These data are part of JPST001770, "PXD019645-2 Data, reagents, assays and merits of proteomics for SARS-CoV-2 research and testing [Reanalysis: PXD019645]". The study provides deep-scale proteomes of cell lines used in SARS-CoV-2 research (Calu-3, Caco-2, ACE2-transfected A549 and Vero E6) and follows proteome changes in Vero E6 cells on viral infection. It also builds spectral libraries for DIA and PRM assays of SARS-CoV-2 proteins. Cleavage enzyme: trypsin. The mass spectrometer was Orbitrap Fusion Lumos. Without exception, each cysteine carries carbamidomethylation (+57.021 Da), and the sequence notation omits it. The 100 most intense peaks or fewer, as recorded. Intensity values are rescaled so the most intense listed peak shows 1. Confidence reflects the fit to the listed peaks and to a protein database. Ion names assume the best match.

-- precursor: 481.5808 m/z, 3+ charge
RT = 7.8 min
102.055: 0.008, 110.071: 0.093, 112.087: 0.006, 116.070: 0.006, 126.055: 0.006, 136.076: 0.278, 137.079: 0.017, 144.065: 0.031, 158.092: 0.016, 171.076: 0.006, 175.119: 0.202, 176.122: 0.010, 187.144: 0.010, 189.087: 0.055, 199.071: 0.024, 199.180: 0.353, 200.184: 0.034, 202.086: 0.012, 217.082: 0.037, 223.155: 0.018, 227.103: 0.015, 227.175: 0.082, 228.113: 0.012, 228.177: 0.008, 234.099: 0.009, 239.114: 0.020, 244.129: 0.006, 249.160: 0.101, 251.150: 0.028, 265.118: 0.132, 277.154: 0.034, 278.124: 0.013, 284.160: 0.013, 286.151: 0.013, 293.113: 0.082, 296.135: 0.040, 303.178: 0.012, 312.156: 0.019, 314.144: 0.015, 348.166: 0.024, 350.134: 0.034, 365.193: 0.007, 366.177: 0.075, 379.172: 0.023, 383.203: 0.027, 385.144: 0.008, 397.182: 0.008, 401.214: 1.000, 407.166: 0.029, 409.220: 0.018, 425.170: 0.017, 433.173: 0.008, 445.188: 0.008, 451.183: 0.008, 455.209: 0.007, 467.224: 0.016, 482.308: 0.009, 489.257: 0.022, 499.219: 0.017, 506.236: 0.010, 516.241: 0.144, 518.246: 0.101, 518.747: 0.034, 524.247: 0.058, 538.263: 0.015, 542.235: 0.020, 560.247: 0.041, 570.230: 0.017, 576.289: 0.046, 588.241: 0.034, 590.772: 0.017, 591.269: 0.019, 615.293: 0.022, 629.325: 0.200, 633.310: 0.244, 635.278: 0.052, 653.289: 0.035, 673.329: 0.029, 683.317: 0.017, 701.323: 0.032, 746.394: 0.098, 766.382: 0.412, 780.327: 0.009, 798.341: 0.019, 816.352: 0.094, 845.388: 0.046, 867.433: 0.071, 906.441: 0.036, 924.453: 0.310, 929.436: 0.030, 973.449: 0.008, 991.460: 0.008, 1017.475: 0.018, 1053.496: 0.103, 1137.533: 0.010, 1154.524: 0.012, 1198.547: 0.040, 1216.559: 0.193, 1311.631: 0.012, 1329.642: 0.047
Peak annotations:
m/z 175.119: y1 +R
m/z 401.214: y3 +PE
m/z 516.241: y4 +D
m/z 629.325: y5 +L
m/z 766.382: y6 +H
m/z 867.433: y7 +T
m/z 924.453: y8 +G
m/z 1053.496: y9 +E
m/z 1216.559: y10 +Y
m/z 1329.642: y11 +L
m/z 227.175: b2 +IL
m/z 158.092: y1-NH3
m/z 286.151: y2-H2O
m/z 383.203: y3-H2O
m/z 499.219: y4-NH3
m/z 906.441: y8-H2O
m/z 518.246: y9-H2O^2
m/z 1198.547: y10-H2O
m/z 1311.631: y11-H2O
m/z 199.180: a2
m/z 223.155: internal-HL-CO
m/z 227.103: internal-PE
m/z 239.114: internal-TH
m/z 249.160: internal-LY-CO
m/z 251.150: internal-HL
m/z 265.118: internal-YE-CO
m/z 277.154: internal-LY
m/z 278.124: internal-GTH-H2O
m/z 293.113: internal-YE
m/z 296.135: internal-GTH
m/z 350.134: internal-YEG
m/z 366.177: internal-HLD
m/z 409.220: internal-GTHL
m/z 451.183: internal-YEGT
m/z 467.224: internal-THLD
m/z 102.055: imm E
m/z 110.071: imm H
m/z 112.087: imm R-NH3
m/z 136.076: imm Y
m/z 137.079: imm Y+i
m/z 176.122: y1+i
m/z 200.184: a2+i
m/z 228.177: b2+i
m/z 518.747: y9-H2O^2+i
Plausible peptides: {"ILYEGTHLDPER": "99%"}
Modifications: none
Chemical formula: C64H99N17O21
Monoisotopic mass: 1441.7201 Da
Matched intensity: 75%
Bonds covered: 10 of 11
Observed mass: 1441.721 Da
Stretches of unproven order: P10-E11